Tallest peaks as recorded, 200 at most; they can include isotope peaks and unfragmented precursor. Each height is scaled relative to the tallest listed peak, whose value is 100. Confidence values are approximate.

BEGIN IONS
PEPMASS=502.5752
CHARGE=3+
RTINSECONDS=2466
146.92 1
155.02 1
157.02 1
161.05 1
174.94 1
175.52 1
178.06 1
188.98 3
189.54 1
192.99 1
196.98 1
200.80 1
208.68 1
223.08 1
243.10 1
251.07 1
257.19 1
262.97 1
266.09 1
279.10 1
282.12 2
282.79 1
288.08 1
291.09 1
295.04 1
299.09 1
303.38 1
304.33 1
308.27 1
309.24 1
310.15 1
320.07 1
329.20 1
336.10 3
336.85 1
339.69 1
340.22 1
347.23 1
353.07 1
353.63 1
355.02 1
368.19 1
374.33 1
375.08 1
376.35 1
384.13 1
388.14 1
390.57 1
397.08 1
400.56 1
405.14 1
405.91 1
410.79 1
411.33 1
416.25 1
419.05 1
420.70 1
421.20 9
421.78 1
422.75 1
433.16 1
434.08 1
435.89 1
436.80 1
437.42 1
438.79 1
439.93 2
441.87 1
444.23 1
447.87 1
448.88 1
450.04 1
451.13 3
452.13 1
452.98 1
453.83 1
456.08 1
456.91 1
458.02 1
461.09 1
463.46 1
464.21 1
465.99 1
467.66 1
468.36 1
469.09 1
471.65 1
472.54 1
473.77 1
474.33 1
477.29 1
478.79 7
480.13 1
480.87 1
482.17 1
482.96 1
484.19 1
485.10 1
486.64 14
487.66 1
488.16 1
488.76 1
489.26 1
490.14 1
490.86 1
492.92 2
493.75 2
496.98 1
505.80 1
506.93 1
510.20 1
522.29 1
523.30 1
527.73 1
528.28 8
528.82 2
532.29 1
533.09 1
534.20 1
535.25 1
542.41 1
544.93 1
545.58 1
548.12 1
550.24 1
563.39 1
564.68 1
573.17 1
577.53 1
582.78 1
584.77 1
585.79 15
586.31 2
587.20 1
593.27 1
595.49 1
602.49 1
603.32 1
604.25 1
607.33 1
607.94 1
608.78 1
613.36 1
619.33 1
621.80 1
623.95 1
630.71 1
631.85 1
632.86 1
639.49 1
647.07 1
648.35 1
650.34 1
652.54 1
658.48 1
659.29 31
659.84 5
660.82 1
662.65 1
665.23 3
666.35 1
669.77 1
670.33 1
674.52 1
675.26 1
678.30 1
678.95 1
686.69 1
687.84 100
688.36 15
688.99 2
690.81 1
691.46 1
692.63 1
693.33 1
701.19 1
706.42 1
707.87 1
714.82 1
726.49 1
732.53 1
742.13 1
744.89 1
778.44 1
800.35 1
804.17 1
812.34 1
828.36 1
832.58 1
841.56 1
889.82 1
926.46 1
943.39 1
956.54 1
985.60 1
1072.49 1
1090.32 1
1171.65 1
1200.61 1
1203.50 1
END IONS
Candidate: MGFDVDYDFLKR - 0.99
Modifications: none | Precursor mass error: +1.1 ppm | Taxon: Homo sapiens | Peptide ends: one end was not made by the enzyme | Order not shown by the fragments: Y7-R12
Explained peaks:
m/z 188.98: b(2)
m/z 336.10: b(3)
m/z 421.20: y(6)²⁺
m/z 439.93: y(10)³⁺
m/z 451.13: b(4)
m/z 452.13: b(4) iso1
m/z 478.79: y(7)²⁺
m/z 528.28: y(8)²⁺
m/z 585.79: y(9)²⁺
m/z 659.29: y(10)²⁺
m/z 665.23: b(6)
m/z 666.35: b(6) iso1
m/z 687.84: y(11)²⁺

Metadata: The specimen is from Homo sapiens. Proteins were cut into peptides with trypsin. Instrument for these spectra: LTQ Orbitrap Velos. The fragment scans are low resolution (about ±0.5 m/z).